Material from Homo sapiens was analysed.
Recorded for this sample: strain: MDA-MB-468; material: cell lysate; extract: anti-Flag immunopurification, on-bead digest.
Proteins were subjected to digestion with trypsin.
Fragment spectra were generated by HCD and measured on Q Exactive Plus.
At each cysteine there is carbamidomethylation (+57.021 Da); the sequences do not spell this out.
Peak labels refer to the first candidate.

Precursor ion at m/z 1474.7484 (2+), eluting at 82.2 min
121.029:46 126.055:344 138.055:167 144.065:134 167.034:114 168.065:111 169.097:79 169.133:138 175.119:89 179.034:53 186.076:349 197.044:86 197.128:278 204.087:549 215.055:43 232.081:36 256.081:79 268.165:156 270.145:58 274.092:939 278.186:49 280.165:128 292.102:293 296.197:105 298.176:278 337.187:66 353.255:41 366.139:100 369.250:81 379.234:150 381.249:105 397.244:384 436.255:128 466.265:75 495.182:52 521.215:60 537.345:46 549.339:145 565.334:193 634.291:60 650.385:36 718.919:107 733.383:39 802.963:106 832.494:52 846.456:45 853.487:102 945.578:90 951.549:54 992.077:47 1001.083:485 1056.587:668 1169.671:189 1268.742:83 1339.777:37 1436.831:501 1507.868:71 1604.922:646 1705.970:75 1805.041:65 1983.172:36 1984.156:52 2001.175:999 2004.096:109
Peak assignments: 2001.175 [Y0]; 274.092 [NeuAc-H2O]; 1056.587 [y9]; 1604.922 [y15]; 204.087 [HexNAc]; 1436.831 [y13]; 1001.083 [Y0^2]; 397.244 [b4]; 186.076 [HexNAc-H2O]; 292.102 [NeuAc]; 197.128 [b2]; 298.176 [int(PVT)]; 565.334 [b6]; 1169.671 [y10]; 138.055 [HexNAc fragment]; 268.165 [int(PAV)]; 379.234 [b4-H2O]; 549.339 [int(PAPAVI)]; 169.133 [a2]; 144.065 [HexNAc fragment]; 280.165 [int(PVT-H2O)]; 436.255 [int(PAPAV)]; 168.065 [HexNAc-2H2O]; 718.919 [y13^2]; 802.963 [y15^2]; 296.197 [b3]; 381.249 [int(PAVI)]; 853.487 [y16^2]; 366.139 [HexHexNAc]; 945.578 [b10]; 175.119 [y1]; 1268.742 [y11]; 369.250 [a4]; 169.097 [int(PA)]; 466.265 [int(PVTPA)]; 1705.970 [y16]; 1507.868 [y14]; 337.187 [int(PAPA)]; 1805.041 [y17]; 521.215 [y4]; 270.145 [int(TPA)]; 951.549 [y18^2]; 832.494 [b9]; 278.186 [b3-H2O]; 846.456 [y7]; 1339.777 [y12]
Match: VPVT[+947.3230]PAPAVIPILVIACDR
Confidence: 0.90
Molecular formula: C128H214N26O50S
Precursor error: +3.4 ppm
Backbone bonds with an ion: 13 of 18
Precursor neutral mass: 2947.482 Da
Order not shown by the fragments: P11-I12, L13-I15, A16-D18